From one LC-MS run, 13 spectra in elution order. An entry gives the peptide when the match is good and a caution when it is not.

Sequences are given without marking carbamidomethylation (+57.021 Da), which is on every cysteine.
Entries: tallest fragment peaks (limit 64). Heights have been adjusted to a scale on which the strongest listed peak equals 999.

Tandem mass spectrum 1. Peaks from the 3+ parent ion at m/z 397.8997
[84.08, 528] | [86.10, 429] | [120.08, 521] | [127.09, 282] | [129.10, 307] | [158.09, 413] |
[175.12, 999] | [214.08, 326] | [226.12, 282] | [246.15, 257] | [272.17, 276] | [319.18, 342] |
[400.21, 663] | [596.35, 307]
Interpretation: KPSSPVGPAVPR
Confidence in the match: good, 90%
PTMs: none
Matched intensity: 54%
Cleavages seen: 4 of 11
Residues the ladder does not order: K1-S4, P5-V6, G7-V10
Fragment ions:
immonium K-NH3 84.08
y1-NH3 158.09
y1 175.12
y2 272.17
b4 400.21
y6 596.35

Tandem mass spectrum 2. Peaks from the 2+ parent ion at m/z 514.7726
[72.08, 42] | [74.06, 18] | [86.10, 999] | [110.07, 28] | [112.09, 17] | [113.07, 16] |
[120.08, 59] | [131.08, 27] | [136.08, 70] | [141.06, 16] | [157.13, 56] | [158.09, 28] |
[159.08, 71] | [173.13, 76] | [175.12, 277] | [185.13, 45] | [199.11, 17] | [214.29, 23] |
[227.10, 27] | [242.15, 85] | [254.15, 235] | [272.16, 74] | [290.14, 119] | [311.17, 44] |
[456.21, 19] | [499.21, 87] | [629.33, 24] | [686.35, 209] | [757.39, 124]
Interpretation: ASLAGLPEDR
Confidence in the match: firm, 99%
PTMs: none
Matched intensity: 87%
Cleavages seen: 6 of 9
Residues the ladder does not order: A1-S2, L6-E8
Fragment ions:
immonium L/I 86.10
immonium R-NH3 112.09
a2 131.08
b2-H2O 141.06
internal-LA-CO 157.13
y1-NH3 158.09
b2 159.08
y1 175.12
internal-LA 185.13
internal-PE-CO 199.11
internal-PE 227.10
internal-LAG 242.15
b3-H2O 254.15
b3 272.16
y2 290.14
y4-NH3 499.21
y5 629.33
y6 686.35
y7 757.39

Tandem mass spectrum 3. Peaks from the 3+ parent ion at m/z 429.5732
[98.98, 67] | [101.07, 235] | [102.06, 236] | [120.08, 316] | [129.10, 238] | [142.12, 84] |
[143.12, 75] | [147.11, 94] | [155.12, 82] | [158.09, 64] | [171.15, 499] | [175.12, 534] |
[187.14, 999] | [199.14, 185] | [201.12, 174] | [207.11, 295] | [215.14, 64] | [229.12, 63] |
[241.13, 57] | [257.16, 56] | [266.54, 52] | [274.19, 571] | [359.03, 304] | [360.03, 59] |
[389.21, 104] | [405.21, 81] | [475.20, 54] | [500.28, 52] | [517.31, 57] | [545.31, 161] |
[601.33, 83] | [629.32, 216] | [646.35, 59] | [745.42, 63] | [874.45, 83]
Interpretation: TRLEELGVDVR
Confidence in the match: firm, 99%
PTMs: none
Matched intensity: 33%
Cleavages seen: 6 of 10
Residues the ladder does not order: T1-E4, G7-V8
Fragment ions:
immonium E 102.06
y1-NH3 158.09
y1 175.12
b2-NH3 241.13
y2-NH3 257.16
y2 274.19
y3 389.21
b4 500.28
y5 545.31
a5 601.33
b5 629.32

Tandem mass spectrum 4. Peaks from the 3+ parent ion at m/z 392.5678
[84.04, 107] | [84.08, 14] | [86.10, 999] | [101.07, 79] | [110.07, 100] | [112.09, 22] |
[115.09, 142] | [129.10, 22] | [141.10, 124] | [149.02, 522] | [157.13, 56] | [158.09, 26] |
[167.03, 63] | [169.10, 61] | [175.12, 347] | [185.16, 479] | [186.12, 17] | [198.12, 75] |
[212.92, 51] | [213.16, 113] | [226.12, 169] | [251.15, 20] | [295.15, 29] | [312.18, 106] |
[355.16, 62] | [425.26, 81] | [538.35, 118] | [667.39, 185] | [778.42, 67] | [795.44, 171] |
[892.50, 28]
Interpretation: VIAPQELLHR
Confidence in the match: firm, 99%
PTMs: none
Matched intensity: 80%
Cleavages seen: 8 of 9
Residues the ladder does not order: V1-I2
Fragment ions:
immonium E-H2O 84.04
immonium L/I 86.10
immonium Q 101.07
immonium H 110.07
immonium R-NH3 112.09
internal-AP-CO 141.10
y1-NH3 158.09
internal-AP 169.10
y1 175.12
a2 185.16
internal-PQ-CO 198.12
b2 213.16
internal-PQ 226.12
internal-LH 251.15
y2-NH3 295.15
y2 312.18
internal-PQE 355.16
y3 425.26
y4 538.35
y5 667.39
y6-NH3 778.42
y6 795.44
y7 892.50

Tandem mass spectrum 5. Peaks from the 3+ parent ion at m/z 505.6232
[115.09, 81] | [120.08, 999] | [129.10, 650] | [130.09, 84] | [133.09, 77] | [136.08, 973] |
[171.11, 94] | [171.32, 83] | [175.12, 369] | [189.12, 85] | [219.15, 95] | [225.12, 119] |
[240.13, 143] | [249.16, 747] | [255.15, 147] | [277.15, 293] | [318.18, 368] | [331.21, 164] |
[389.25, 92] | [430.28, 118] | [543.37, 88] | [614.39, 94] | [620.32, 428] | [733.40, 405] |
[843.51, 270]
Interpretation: [Acetyl]-SLTAEKTQALVVGR
Confidence in the match: good, 90%
PTMs: acetylation on the N-terminus
Matched intensity: 17%
Cleavages seen: 6 of 13
Residues the ladder does not order: S1-K6, T7-Q8, V12-G13
Fragment ions:
y1 175.12
b2-H2O 225.12
y3 331.21
y4 430.28
y5 543.37
y6 614.39
y8 843.51

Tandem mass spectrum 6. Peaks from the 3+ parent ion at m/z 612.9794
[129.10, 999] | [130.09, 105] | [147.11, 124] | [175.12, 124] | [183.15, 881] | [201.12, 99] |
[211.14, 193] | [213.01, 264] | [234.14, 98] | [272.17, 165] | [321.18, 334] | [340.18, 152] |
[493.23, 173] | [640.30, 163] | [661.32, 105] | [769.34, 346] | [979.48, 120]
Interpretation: LKDATDLTPIEFGDSSK
Confidence in the match: good, 90%
PTMs: none
Matched intensity: 59%
Cleavages seen: 7 of 16
Residues the ladder does not order: L1-T8, P9-I10, G13-D14
Fragment ions:
y1-H2O 129.10
y1-NH3 130.09
y1 147.11
y2 234.14
y3 321.18
b3-NH3 340.18
y5 493.23
y6 640.30
y7 769.34
y9 979.48

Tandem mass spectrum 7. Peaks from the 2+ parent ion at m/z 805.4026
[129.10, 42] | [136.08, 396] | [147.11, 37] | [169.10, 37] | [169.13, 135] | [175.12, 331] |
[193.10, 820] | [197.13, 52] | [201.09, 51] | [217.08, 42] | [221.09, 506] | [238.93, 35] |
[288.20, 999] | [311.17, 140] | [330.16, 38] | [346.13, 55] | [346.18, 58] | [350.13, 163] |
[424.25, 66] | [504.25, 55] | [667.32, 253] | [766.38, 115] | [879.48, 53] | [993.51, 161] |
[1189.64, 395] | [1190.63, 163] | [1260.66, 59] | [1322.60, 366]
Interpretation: GYEAPVNLVYSAGNR
Confidence in the match: firm, 99%
PTMs: none
Matched intensity: 68%
Cleavages seen: 10 of 14
Residues the ladder does not order: G1-Y2, P5-V6, S11-A12, G13-N14
Fragment ions:
immonium Y 136.08
internal-AP 169.10
internal-PV-CO 169.13
y1 175.12
a2 193.10
internal-PV 197.13
internal-EA 201.09
b2 221.09
internal-PVN 311.17
y3 346.18
b3 350.13
internal-PVNL 424.25
y5 504.25
y6 667.32
y7 766.38
y8 879.48
y9 993.51
y11 1189.64
y12 1260.66

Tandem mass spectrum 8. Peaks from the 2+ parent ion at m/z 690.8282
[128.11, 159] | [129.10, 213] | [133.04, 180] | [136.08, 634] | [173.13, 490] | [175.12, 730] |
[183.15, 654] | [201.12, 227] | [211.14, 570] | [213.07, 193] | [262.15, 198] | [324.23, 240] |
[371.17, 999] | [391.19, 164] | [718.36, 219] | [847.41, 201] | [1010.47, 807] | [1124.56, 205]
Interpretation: CPLYELVDESR
Confidence in the match: firm, 99%
PTMs: only the fixed ones
Matched intensity: 76%
Cleavages seen: 6 of 10
Residues the ladder does not order: C1-L3, L6-D8
Fragment ions:
a1 133.04
immonium Y 136.08
y1 175.12
internal-PL-CO 183.15
internal-PL 211.14
y2 262.15
b3 371.17
y3 391.19
y6 718.36
y7 847.41
y8 1010.47

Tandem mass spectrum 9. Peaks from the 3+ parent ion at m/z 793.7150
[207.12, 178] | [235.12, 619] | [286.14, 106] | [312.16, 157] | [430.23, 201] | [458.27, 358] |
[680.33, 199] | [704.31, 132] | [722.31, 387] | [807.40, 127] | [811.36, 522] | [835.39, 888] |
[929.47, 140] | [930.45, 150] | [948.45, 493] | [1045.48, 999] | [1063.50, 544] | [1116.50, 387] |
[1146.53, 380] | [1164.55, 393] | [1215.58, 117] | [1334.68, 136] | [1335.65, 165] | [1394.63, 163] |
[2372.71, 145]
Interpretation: RGEDYTILDTVAPHMSYGPEK
Confidence in the match: good, 90%
PTMs: none
Matched intensity: 75%
Cleavages seen: 9 of 20
Residues the ladder does not order: R1-T6, L8-D9, P13-H14, S16-Y17, G18-K21
Fragment ions:
internal-PH-CO 207.12
internal-PH 235.12
y4 430.23
y6 680.33
b6-H2O 704.31
b6 722.31
a7 807.40
y7 811.36
b7 835.39
y9 1045.48
b9 1063.50
y10 1116.50
b10-H2O 1146.53
b10 1164.55
y11 1215.58

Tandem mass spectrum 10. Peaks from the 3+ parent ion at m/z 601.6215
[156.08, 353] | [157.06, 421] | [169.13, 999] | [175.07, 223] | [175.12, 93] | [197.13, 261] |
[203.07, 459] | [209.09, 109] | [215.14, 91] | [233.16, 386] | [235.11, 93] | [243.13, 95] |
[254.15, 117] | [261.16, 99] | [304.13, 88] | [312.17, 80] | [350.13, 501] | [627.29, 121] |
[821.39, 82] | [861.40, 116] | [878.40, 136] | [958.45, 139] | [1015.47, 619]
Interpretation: SDFLEPVGPSFWERH
Confidence in the match: firm, 99%
PTMs: none
Matched intensity: 84%
Cleavages seen: 8 of 14
Residues the ladder does not order: S1-D2, L4-V7, S10-F11, W12-E13
Fragment ions:
y1 156.08
internal-PV-CO 169.13
a2 175.07
internal-PV 197.13
b2 203.07
internal-LE-CO 215.14
internal-FL-CO 233.16
internal-SF 235.11
internal-LE 243.13
internal-PVG 254.15
internal-FL 261.16
y2 312.17
b3 350.13
y4 627.29
y6 861.40
y7 958.45
y8 1015.47

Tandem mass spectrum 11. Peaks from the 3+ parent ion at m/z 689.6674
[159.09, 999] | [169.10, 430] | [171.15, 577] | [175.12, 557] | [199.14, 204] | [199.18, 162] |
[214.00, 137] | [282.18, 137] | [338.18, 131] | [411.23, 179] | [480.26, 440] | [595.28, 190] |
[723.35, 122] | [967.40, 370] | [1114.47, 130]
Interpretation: VVSAPALEWFDEQDAAYR
Confidence in the match: good, 90%
PTMs: none
Matched intensity: 94%
Cleavages seen: 8 of 17
Residues the ladder does not order: S3-W9, D11-E12
Fragment ions:
immonium W 159.09
internal-AP 169.10
a2 171.15
y1 175.12
b2 199.14
internal-PAL 282.18
y2 338.18
internal-PALE 411.23
y4 480.26
y5 595.28
y6 723.35
y8 967.40
y9 1114.47

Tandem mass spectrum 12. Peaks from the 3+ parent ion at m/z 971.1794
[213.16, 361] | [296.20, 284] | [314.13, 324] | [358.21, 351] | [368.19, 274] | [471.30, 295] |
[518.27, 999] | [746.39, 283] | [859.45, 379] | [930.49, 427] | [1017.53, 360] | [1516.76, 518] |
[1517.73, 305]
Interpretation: IVVTGIGATSPIGGTAPESWSALLDGASGAR
Confidence in the match: tentative, 60%
Fragment ions:
b2 213.16
internal-PES 314.13
y6 518.27
y8 746.39
y9 859.45
y10 930.49
y11 1017.53
y15 1516.76

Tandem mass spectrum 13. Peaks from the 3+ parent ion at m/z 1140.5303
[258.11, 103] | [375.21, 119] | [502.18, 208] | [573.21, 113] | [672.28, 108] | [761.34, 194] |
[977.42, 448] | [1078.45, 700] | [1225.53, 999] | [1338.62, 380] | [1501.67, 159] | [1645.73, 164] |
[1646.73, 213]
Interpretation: VADEDAAITLANDTGFGLGSYIFTTDEEQAER
Confidence in the match: good, 90%
PTMs: none
Matched intensity: 94%
Cleavages seen: 8 of 31
Residues the ladder does not order: V1-A7, I8-L18, G19-S20, T25-D26, E27-R32
Fragment ions:
internal-EQ 258.11
internal-DEEQ 502.18
b7 672.28
y6 761.34
y8 977.42
y9 1078.45
y10 1225.53
y11 1338.62
y12 1501.67
y14 1645.73
y14 M+1 1646.73

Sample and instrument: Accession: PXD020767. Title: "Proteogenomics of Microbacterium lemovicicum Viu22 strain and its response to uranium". The sample comes from Microbacterium sp. LEw-1055. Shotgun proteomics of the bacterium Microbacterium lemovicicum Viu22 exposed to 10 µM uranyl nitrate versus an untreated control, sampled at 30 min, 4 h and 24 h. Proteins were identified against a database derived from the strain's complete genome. The enzyme used for digestion was trypsin. Recorded on Q Exactive HF.